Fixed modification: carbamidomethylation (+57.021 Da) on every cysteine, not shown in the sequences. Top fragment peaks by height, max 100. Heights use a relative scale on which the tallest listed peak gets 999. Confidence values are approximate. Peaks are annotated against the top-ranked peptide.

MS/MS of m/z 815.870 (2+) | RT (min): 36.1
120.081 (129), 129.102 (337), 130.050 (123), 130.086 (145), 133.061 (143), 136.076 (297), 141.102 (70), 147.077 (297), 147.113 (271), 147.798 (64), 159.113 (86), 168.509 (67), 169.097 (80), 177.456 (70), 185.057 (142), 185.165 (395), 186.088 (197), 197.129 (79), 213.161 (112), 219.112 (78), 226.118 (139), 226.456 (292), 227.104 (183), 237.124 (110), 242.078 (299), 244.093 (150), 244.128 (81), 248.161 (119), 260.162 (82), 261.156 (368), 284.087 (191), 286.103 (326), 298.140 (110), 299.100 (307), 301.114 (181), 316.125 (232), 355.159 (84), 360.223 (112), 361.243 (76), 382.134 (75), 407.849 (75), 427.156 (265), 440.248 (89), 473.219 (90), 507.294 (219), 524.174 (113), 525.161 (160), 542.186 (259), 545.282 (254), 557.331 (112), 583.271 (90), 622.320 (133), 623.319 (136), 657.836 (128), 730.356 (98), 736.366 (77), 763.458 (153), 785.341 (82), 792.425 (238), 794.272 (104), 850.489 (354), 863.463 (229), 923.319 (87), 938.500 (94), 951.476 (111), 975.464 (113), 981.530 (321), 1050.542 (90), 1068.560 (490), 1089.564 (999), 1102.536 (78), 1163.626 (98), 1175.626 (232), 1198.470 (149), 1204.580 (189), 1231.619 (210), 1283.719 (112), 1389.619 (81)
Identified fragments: 147.113 = y1 +K, 261.156 = y2 +N, 360.223 = y3 +V, 507.294 = y4 +F, 622.320 = y5 +D, 792.425 = y7 +GI, 863.463 = y8 +A, 1089.564 = y10 +PE, 545.282 = y10(2+), 1204.580 = y11 +D, 185.057 = b2 +SN(-nh3), 242.078 = b3 +G, 299.100 = b4 +G, 427.156 = b5 +Q, 542.186 = b6 +D, 129.102 = y1-18, 130.086 = y1-17, 244.128 = y2-17, 524.174 = b6-18, 525.161 = b6-17, 298.140 = internal PEA, 301.114 = internal GQD, 355.159 = internal PEAG, 583.271 = internal PEAGID, 120.081 = Imm-F
Possible peptides:
#1 SN(-nh3)GGQDPEAGIDFVNK: 70%
Observed mass: 1629.725 Da

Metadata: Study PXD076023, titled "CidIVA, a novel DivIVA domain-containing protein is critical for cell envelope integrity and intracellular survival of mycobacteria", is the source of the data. Sample conditions: organism: Mycobacterium smegmatis; material: cell lysate immunoprecipitate; treatment: anti-FLAG pull-down; time: 12 h growth. Digestion of the proteins employed trypsin. Instrument: orbitrap, HCD.